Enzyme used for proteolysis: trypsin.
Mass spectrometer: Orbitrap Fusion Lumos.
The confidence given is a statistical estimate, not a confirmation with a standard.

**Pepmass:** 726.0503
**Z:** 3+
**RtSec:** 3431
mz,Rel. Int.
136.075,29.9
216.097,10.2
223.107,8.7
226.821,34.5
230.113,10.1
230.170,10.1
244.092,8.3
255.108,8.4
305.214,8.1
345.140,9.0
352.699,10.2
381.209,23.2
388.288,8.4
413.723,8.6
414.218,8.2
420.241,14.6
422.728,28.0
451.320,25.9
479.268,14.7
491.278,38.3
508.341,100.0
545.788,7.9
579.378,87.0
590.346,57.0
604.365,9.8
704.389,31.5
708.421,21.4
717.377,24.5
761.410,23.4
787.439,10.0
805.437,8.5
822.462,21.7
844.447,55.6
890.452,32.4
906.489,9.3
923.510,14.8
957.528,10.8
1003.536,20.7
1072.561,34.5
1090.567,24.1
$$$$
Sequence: [TMTpro]-DAVNGT[Formyl]ISYTNEAGK[TMTpro]
Assignment confidence: likely
Also possible: [TMTpro]-DAVNGTIS[Formyl]YTNEAGK[TMTpro] - unlikely
Measured neutral mass: 2175.129 Da
Identified fragments, taking the likeliest candidate:
ion	m/z
y1	451.320
y2	508.341
y3	579.378
y4	708.421
y5	822.462
y6	923.510
b1	420.241
b2	491.278
b3	590.346
b4	704.389
b5	761.410
b6	890.452
b7	1003.536
b8	1090.567
y5-NH3	805.437
y6-NH3	906.489
b8-H2O	1072.561
int TN	216.097
int NE	244.092
int TNE	345.140
imm Y	136.075
whole tag	305.214